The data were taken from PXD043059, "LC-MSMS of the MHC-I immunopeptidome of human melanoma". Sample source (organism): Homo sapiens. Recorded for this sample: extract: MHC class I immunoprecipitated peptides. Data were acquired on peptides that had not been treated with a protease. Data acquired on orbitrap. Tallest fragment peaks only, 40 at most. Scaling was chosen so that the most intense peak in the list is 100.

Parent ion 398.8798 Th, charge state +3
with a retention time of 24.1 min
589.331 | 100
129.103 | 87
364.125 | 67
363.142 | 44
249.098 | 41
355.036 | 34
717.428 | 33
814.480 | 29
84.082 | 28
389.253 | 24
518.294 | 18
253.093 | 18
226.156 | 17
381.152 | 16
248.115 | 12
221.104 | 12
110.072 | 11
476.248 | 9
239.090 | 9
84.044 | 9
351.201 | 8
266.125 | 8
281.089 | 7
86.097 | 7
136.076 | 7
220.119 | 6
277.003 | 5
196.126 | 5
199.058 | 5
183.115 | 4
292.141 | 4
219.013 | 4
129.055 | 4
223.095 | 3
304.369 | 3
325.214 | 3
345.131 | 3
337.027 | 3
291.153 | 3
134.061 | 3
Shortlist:
* QHDPKAETRL - 99%
Mods: none
Formula: C50H83N17O17
Error: +1.9 ppm
Explained intensity: 68%
Cleavages seen: 6 of 9
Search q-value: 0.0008
Taxon: Homo sapiens
Precursor neutral mass: 1193.618 Da
Order not fixed by the main ion series: Q1-H2, T8-L10
Peaks accounted for:
  84.044 imm(E-H2O)
  84.082 imm(K-NH3)
  86.097 imm(L/I)
  110.072 imm(H)
  226.156 int PK
  248.115 b2-H2O+
  249.098 b2-NH3+
  253.093 int HD
  266.125 b2+
  363.142 b3-H2O+
  364.125 b3-NH3+
  381.152 b3+
  389.253 y3+
  518.294 y4+
  589.331 y5+
  717.428 y6+
  814.480 y7+